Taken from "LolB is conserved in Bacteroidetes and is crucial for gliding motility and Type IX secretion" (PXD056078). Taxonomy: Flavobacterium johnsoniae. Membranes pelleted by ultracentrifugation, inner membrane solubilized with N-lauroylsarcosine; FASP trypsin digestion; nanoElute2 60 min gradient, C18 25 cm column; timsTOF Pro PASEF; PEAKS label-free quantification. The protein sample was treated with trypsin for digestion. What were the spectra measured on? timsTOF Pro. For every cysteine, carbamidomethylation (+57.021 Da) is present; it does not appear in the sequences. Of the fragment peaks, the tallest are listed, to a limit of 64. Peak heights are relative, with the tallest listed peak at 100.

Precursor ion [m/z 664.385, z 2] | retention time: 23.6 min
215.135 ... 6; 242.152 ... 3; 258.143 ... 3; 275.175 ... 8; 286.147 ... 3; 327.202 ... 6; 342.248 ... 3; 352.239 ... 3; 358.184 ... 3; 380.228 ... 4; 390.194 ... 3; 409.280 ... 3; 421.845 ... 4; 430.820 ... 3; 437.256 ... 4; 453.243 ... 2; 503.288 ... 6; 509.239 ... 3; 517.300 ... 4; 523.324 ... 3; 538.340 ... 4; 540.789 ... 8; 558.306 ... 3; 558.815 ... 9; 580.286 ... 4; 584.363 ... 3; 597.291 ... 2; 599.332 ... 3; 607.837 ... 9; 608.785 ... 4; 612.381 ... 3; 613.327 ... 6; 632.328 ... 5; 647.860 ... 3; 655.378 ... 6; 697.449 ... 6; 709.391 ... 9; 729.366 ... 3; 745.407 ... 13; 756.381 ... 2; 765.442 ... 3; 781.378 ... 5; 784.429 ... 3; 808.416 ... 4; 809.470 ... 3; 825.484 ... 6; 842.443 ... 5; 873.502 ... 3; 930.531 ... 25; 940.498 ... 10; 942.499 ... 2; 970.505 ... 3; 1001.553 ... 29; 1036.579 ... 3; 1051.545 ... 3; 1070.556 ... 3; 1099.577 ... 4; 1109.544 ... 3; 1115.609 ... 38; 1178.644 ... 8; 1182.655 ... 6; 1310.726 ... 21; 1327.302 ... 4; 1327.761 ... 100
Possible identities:
- LVNAGKIELDQK: 0.99
Monoisotopic mass: 1326.7507 Da; Intensity explained: 58%; Order not fixed by the main ion series: Q11-K12
Peak labels: y2-NH3+ 258.14 | y2+ 275.18 | b3+ 327.20 | b4-H2O+ 380.23 | y3+ 390.19 | y7++ 437.26 | y4+ 503.29 | y10++ 558.31 | y11-NH3++ 599.33 | y11++ 607.84 | y5+ 632.33 | parent-H2O++ 655.38 | y6+ 745.41 | b8+ 825.48 | y7+ 873.50 | y8+ 930.53 | y9+ 1001.55 | b10-NH3+ 1036.58 | y10+ 1115.61 | parent+ 1327.76